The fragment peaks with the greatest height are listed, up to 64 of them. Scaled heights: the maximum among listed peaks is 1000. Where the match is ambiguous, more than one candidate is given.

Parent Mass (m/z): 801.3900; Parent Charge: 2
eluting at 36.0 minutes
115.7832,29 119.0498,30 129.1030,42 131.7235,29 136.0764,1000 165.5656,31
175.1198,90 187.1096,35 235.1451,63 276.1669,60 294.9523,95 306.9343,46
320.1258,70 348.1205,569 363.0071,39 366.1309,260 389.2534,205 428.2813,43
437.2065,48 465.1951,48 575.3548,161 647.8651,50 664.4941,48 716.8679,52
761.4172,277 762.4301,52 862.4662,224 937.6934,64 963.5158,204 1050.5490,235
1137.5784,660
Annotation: 175.1198 y1+, 276.1669 y2+, 389.2534 y3+, 575.3548 y5+, 761.4172 y7+, 862.4662 y8+, 963.5158 y9+, 1050.5490 y10+, 1137.5784 y11+, 366.1309 b3+, 465.1951 b4+, 348.1205 b3-H2O+, 437.2065 a4+, 187.1096 VS internal, 136.0764 immonium Y
ID: DSYVSSTTGESVITR
Match probability: 0.99
Intensity explained: 84% | Backbone bonds with an ion: 10 of 14 | Protein: Importin subunit alpha-7 (KPNA6, O60684)

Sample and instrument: The specimen is from Homo sapiens. Fragmentation was carried out by HCD.